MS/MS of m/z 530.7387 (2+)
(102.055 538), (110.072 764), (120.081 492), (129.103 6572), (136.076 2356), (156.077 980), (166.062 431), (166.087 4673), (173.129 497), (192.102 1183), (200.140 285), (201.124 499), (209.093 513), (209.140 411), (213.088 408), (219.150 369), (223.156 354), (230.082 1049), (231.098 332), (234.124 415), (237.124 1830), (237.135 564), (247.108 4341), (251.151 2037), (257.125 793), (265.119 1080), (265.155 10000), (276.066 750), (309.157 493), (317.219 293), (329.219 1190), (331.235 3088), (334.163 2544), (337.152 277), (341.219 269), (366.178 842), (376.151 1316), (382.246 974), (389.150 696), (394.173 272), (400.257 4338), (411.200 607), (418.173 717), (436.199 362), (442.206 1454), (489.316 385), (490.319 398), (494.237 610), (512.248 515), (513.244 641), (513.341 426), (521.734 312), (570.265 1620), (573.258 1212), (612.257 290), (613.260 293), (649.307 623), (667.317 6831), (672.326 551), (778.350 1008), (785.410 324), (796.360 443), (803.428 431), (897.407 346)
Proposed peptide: YTEPGAGQTH
Posterior probability: 99%
Mods: none; Calculated monoisotopic mass: 1059.4621 Da; Precursor mass error: +0.7 ppm; Share of listed intensity explained: 38%; Species: Homo sapiens; Observed mass: 1059.463 Da; Termini: one end was not made by the enzyme; Residues the ladder does not order: G7-Q8
Fragment ions:
(102.055 538) [immonium E], (110.072 764) [immonium H], (120.081 492) [?], (129.103 6572) [?], (136.076 2356) [immonium Y], (156.077 980) [y1], (166.062 431) [?], (166.087 4673) [?], (173.129 497) [?], (192.102 1183) [?], (200.140 285) [?], (201.124 499) [?], (209.093 513) [?], (209.140 411) [?], (213.088 408) [?], (219.150 369) [?], (223.156 354) [?], (230.082 1049) [?], (231.098 332) [?], (234.124 415) [?], (237.124 1830) [a2], (237.135 564) [?], (247.108 4341) [b2-H2O], (251.151 2037) [?], (257.125 793) [y2], (265.119 1080) [b2], (265.155 10000) [?], (276.066 750) [?], (309.157 493) [?], (317.219 293) [?], (329.219 1190) [?], (331.235 3088) [?], (334.163 2544) [y7(2+)], (337.152 277) [?], (341.219 269) [?], (366.178 842) [?], (376.151 1316) [b3-H2O], (382.246 974) [?], (389.150 696) [?], (394.173 272) [?], (400.257 4338) [?], (411.200 607) [int(PGAGQ)], (418.173 717) [?], (436.199 362) [?], (442.206 1454) [y4], (489.316 385) [?], (490.319 398) [?], (494.237 610) [?], (512.248 515) [int(PGAGQT)], (513.244 641) [y5], (513.341 426) [?], (521.734 312) [precursor-H2O(2+)], (570.265 1620) [y6], (573.258 1212) [?], (612.257 290) [?], (613.260 293) [?], (649.307 623) [y7-H2O], (667.317 6831) [y7], (672.326 551) [?], (778.350 1008) [y8-H2O], (785.410 324) [?], (796.360 443) [y8], (803.428 431) [?], (897.407 346) [y9]

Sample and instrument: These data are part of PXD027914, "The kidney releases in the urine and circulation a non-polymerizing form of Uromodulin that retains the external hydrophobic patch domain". The sample material stems from Homo sapiens. Sample details: method: Orbitrap Fusion Lumos, chymotrypsin digest, EThcD. Digestion: chymotrypsin. Fragmentation = HCD.